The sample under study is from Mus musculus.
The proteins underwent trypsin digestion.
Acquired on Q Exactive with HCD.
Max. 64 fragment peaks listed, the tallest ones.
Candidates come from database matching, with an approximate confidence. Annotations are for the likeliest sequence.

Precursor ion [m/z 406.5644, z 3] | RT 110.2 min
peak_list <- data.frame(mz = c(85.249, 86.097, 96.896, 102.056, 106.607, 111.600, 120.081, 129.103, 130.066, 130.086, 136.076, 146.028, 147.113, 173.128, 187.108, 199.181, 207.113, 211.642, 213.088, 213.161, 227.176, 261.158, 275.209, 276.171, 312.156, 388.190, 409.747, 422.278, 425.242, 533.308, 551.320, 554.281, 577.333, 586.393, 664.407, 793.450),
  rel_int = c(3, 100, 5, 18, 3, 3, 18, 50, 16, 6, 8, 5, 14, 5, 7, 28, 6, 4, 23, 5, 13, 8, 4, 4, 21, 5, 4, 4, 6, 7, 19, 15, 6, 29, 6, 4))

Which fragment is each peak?
y1 +K (147.113), y2 +K (275.209), y3 +F (422.278), y3++ (211.642), y4 +E (551.320), y5 +I (664.407), y6 +E (793.450), b2 +PD (213.088), b3 +V (312.156), b4 +L (425.242), b5 +E (554.281), y1-H2O (129.103), y1-NH3 (130.086), y4-H2O (533.308), VL internal (213.161), FK internal (276.171), imm(L/I) (86.097), imm(E) (102.056), imm(F) (120.081)

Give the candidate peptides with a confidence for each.
PDVLEIEFKK [very strong, 99%]

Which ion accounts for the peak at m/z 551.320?
The ion observed at m/z 551.320 is y4. It represents the last 4 residues (EFKK), charge 1+.

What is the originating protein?
Argininosuccinate synthase (Ass1, P16460), residues 220 to 229.

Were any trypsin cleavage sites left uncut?
1 missed: after K9.

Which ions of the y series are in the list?
y1, y2, y3, y4, y5 and y6.